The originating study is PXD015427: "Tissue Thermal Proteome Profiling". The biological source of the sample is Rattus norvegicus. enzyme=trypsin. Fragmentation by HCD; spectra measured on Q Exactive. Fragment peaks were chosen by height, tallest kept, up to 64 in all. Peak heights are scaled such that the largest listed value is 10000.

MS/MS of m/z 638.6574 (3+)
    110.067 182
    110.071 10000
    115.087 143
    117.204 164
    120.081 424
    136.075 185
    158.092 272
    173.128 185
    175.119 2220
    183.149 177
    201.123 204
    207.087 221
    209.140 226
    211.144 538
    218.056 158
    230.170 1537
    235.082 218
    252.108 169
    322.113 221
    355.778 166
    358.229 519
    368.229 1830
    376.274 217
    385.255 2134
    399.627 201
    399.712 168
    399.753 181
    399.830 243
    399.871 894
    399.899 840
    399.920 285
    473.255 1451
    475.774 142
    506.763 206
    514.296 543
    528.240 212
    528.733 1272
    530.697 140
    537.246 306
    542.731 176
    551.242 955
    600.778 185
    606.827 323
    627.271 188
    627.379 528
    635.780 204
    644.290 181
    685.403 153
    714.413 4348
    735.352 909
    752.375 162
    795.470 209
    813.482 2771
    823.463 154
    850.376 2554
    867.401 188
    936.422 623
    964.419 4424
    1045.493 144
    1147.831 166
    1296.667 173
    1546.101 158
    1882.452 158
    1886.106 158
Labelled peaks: {"immonium H": 110.071, "immonium F": 120.081, "y1-NH3": 158.092, "SL-CO internal": 173.128, "y1": 175.119, "PL-CO internal": 183.149, "SL internal": 201.123, "PL internal": 211.144, "intact tag": 230.170, "NH internal": 252.108, "b1": 358.229, "y3-NH3": 368.229, "y3": 385.255, "b2": 473.255, "y8^2+": 475.774, "y4": 514.296, "b7-NH3^2+": 542.731, "b7^2+": 551.242, "b8^2+": 600.778, "y5": 627.379, "b9-NH3^2+": 635.780, "b9^2+": 644.290, "y6": 714.413, "b4": 735.352, "y7-H2O": 795.470, "y7": 813.482, "b5": 850.376, "a6": 936.422, "b6": 964.419}
Peptide call: (+229.16)-QDFDDNHVSLEPLR, probability 99%
Mods: a TMT 6/10/11-plex tag on the N-terminus | Protein match: Interferon-induced protein with tetratricopeptide repeats 1 (Ifit1, F1LPS6) | Taxon: Rattus norvegicus | Observed mass: 1912.950 Da | Order not fixed by the main ion series: F3-D4, P12-L13